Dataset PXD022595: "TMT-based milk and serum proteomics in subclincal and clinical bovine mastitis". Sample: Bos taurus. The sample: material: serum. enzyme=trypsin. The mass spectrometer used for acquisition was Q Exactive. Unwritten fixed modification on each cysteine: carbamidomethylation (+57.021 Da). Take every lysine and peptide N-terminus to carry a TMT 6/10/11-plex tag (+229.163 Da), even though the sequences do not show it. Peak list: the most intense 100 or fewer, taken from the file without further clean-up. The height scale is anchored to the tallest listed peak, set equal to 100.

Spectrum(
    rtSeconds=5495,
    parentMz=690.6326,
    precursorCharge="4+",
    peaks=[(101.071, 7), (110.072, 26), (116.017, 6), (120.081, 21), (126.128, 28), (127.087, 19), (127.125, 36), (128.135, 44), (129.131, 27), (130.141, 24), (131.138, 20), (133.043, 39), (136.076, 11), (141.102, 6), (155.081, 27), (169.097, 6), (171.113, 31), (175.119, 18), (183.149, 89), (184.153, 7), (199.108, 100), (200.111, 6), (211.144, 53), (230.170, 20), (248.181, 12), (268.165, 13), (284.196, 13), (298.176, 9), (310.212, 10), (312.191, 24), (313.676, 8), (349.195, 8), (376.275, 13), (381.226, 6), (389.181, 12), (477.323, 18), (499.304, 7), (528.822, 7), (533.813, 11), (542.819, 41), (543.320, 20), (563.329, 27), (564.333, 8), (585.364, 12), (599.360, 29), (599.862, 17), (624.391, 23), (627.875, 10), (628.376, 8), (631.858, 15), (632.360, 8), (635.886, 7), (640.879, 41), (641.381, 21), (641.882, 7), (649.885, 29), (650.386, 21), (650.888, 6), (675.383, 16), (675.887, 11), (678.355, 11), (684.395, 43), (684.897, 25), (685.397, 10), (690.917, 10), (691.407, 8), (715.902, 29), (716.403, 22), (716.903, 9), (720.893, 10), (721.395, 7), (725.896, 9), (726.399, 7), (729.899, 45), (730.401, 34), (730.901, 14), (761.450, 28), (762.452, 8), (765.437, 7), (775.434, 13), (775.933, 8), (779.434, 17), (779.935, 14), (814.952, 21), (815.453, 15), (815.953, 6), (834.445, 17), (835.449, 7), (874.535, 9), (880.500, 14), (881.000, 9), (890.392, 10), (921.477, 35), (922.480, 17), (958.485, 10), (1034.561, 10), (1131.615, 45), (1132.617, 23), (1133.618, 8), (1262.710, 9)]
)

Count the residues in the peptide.
The peptide has 24 residues.

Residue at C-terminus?
Arginine, written R.

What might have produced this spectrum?
VLRPGSSASLTCVAPLSGVDFQLR
Conf.: 99%
Other contenders: none

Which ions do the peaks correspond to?
y1 (175.119), y4 (563.329), y5 (678.355), y7 (834.445), y8 (921.477), y9 (1034.561), y10 (1131.615), b8^2 (499.304), b9^2 (542.819), b10^2 (599.360), b11^2 (649.885), b12^2 (729.899), b13^2 (779.434), b14^2 (814.952), b9-H2O^2 (533.813), b11-H2O^2 (640.879), b12-H2O^2 (720.893), int. VAP (268.165), int. PLS (298.176), immonium Q (101.071), immonium F (120.081), immonium C(cam) (133.043), cleaved tag (230.170), reporter (126.128), reporter (127.125), reporter (128.135), reporter (129.131), reporter (130.141), reporter (131.138), b9^2 isotope (543.320), y4 isotope (564.333), b10^2 isotope (599.862), b11-H2O^2 isotope (641.381), b11-H2O^2 2nd isotope (641.882), b11^2 isotope (650.386), b11^2 2nd isotope (650.888), b12-H2O^2 isotope (721.395), b12^2 isotope (730.401), b12^2 2nd isotope (730.901), b13^2 isotope (779.935), b14^2 isotope (815.453), b14^2 2nd isotope (815.953), y7 isotope (835.449), y8 isotope (922.480), y10 isotope (1132.617), y10 2nd isotope (1133.618)

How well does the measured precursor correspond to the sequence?
The calculated m/z equals 690.6323; accordingly, the error equals +0.4 ppm.

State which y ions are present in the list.
y1, y4, y5, y7, y8, y9 and y10.

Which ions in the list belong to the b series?
b8, b9, b10, b11, b12, b13 and b14.

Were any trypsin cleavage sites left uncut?
The peptide contains none.